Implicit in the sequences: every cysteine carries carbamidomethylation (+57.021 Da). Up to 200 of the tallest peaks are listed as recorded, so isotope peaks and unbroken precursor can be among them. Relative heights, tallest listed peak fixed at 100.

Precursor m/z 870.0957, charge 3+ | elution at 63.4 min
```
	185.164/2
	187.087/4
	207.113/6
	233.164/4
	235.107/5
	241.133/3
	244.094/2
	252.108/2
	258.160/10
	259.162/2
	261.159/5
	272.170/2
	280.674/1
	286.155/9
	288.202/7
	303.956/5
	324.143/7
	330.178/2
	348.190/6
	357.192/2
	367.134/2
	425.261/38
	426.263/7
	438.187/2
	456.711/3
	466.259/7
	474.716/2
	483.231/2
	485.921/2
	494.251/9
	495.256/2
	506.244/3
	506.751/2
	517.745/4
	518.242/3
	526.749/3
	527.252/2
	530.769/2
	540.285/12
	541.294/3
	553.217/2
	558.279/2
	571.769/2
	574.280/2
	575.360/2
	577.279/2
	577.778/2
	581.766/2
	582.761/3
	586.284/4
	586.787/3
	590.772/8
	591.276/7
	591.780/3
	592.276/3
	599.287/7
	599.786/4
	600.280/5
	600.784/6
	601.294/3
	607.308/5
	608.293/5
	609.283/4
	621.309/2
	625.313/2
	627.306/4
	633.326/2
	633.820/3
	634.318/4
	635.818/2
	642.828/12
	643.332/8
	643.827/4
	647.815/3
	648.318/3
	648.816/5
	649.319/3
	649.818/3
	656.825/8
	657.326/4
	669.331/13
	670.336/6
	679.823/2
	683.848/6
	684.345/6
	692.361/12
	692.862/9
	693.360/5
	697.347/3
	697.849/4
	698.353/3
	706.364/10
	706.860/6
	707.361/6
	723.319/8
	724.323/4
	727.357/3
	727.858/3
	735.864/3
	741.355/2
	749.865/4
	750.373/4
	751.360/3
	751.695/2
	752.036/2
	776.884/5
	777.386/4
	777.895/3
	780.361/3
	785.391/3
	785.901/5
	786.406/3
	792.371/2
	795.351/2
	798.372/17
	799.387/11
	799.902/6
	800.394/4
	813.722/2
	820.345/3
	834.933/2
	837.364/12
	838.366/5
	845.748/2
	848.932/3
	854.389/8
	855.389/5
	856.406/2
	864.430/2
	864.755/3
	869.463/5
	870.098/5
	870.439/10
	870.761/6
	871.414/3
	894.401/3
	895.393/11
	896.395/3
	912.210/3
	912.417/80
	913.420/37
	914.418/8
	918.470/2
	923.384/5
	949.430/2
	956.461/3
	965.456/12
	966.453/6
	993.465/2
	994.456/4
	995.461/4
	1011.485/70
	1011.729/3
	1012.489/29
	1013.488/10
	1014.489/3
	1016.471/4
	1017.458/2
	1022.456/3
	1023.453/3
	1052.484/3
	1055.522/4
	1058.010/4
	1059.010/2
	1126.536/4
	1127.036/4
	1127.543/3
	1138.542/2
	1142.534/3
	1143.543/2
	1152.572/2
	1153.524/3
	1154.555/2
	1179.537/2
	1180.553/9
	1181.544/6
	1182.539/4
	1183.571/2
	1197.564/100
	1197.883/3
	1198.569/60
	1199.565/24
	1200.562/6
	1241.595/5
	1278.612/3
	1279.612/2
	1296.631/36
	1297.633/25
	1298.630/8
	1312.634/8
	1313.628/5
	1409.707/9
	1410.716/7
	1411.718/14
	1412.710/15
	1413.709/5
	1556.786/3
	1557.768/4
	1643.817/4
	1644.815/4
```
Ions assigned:
  288.202 y2 +LR
  425.261 y3 +H
  540.285 y4 +D
  669.331 y5 +E
  798.372 y6 +E
  912.417 y7 +N
  456.711 y7^2
  1011.485 y8 +V
  506.244 y8^2
  1197.564 y9 +W
  599.287 y9^2
  1296.631 y10 +V
  648.816 y10^2
  1409.707 y11 +L
  1556.786 y12 +F
  1643.817 y13 +S
  1058.010 y17^2
  1126.536 y18^2 +H
  751.360 y18^3
  357.192 b3 +GIW
  494.251 b4 +H
  608.293 b5 +N
  723.319 b6 +D
  837.364 b7 +N
  965.456 b8 +K
  483.231 b8^2
  1052.484 b9 +S
  526.749 b9^2
  600.280 b10^2 +F
  1312.634 b11 +L
  656.825 b11^2
  1411.718 b12 +V
  706.364 b12^2
  799.387 b13^2 +W
  848.932 b14^2 +V
  780.361 y6-18
  894.401 y7-18
  895.393 y7-17
  993.465 y8-18
  994.456 y8-17
  1179.537 y9-18
  1180.553 y9-17
  590.772 y9-17^2
  1278.612 y10-18
  820.345 b7-17
  474.716 b8-17^2
  517.745 b9-18^2
  647.815 b11-18^2
  697.347 b12-18^2
  697.849 b12-17^2
  466.259 a4
  864.430 prec-17^3
  870.098 prec^3
  207.113 internal-SF-28
  233.164 internal-FL-28
  235.107 internal-SF
  244.094 internal-NE
  252.108 internal-HN
  258.160 internal-VW-28
  261.159 internal-FL
  286.155 internal-VW
  324.143 internal-WH
  330.178 internal-NKS
  348.190 internal-SFL
  367.134 internal-HND
  438.187 internal-WHN
  553.217 internal-WHND
  259.162 internal-VW-28 iso1
  426.263 y3 iso1
  495.256 b4 iso1
  518.242 b9-18^2 iso1
  527.252 b9^2 iso1
  591.276 y9-17^2 iso1
  591.780 y9-17^2 iso2
  599.786 y9^2 iso1
  600.784 b10^2 iso1
  648.318 b11-18^2 iso1
  649.319 y10^2 iso1
  649.818 y10^2 iso2
  657.326 b11^2 iso1
  670.336 y5 iso1
  698.353 b12-17^2 iso1
  706.860 b12^2 iso1
  707.361 b12^2 iso2
  724.323 b6 iso1
  751.695 y18^3 iso1
  752.036 y18^3 iso2
  838.366 b7 iso1
  870.439 prec^3 iso1
  896.395 y7-17 iso1
  913.420 y7 iso1
  914.418 y7 iso2
  966.453 b8 iso1
  995.461 y8-17 iso1
  1012.489 y8 iso1
  1013.488 y8 iso2
  1014.489 y8 iso3
  1127.036 y18^2 iso1
  1127.543 y18^2 iso2
  1198.569 y9 iso1
  1199.565 y9 iso2
  1200.562 y9 iso3
  1279.612 y10-18 iso1
  1297.633 y10 iso1
  1298.630 y10 iso2
  1313.628 b11 iso1
  1410.716 y11 iso1
  1412.710 b12 iso1
  1413.709 b12 iso2
  1644.815 y13 iso1
Peptide: GIWHNDNKSFLVWVNEEDHLR
Certainty: confident, 99%
Error: +1.3 ppm
Share of listed intensity explained: 77%
Cleavages seen: 17 of 20
Protein: Creatine kinase M-type (Ckm, P07310)
Residues: 216-236
Taxon: Mus musculus
Order not shown by the fragments: G1-W3, L20-R21

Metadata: In terms of species, the sample is from Mus musculus. Digest: trypsin. Instrument: Q Exactive HF; fragmentation: HCD.